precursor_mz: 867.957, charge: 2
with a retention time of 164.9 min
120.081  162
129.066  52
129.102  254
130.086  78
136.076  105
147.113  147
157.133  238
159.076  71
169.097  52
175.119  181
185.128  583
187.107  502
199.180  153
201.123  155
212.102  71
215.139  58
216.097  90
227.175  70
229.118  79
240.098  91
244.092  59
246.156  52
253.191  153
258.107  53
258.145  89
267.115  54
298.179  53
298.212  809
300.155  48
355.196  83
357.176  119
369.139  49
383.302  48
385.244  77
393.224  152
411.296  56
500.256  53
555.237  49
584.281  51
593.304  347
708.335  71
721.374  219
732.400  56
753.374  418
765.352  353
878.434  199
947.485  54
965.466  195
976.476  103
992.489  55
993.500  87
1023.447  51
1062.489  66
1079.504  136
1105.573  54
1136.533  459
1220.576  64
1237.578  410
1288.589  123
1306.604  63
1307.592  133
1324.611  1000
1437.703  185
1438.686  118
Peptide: ALLISTGNSLGDAEFAR (prob. 0.99)
PTMs: none | Bonds covered: 14 of 16 | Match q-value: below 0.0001 | Source protein: Alpha-actinin-4 isoform X2 (actn4, A0A8M9QL95) | Location: 809-825 | Taxon: Danio rerio | Residues whose order the peaks leave open: A1-L2, A13-E14
Peaks accounted for: 1324.611 is y13, 298.212 is b3, 185.128 is b2, 1136.533 is y11, 1237.578 is y12, 765.352 is y7, 593.304 is y5, 157.133 is a2, 878.434 is y8, 965.466 is y9, 1437.703 is y14, 175.119 is y1, 120.081 is F immonium, 201.123 is int IS, 199.180 is int LL-CO, 393.224 is y3, 1079.504 is y10, 1307.592 is y13-NH3, 357.176 is int LGDA, 258.145 is int SLG, 708.335 is y6, 159.076 is int TG, 227.175 is int LL, 1062.489 is y10-NH3, 1306.604 is y13-H2O, 244.092 is int GDA, 411.296 is b4, 246.156 is y2, 383.302 is a4

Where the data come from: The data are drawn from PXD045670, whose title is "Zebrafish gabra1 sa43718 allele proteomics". Derived from Danio rerio. Experimental condition: material: whole brain homogenate. Proteins were cut into peptides with trypsin. MS instrument: Q Exactive.